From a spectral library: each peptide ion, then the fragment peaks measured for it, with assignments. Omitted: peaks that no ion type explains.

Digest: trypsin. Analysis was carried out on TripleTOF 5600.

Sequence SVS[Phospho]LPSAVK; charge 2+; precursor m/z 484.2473
159.113 : 999 a2
501.302 : 852 y5
256.130 : 695 b3-H3PO4
683.405 : 628 y7-H3PO4
781.387 : 403 y7
167.083 : 237 int(PS-H2O)
355.198 : 227 int(PSAV)
187.108 : 185 b2
369.213 : 178 b4-H3PO4
614.386 : 156 y6
246.182 : 142 y2
185.094 : 116 int(PS)
130.089 : 108 y1-NH3
147.113 : 95 y1
404.249 : 90 y4
782.478 : 34 y8-H3PO4
Match probability: 99%

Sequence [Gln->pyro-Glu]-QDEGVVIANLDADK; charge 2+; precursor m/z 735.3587
958.521 : 999 y9
859.457 : 862 y8
512.198 : 771 b5
746.364 : 714 y7
611.265 : 695 b6
413.137 : 659 b4
484.209 : 607 a5
675.328 : 200 y6
1469.707 : 179 precursor
448.203 : 159 y4
724.354 : 155 b7
395.119 : 141 b4-H2O
356.110 : 116 b3
583.274 : 78 a6
299.173 : 78 int(IAN)
795.395 : 78 b8
841.426 : 73 y8-H2O
227.070 : 65 b2
333.182 : 65 y3
Match probability: 99%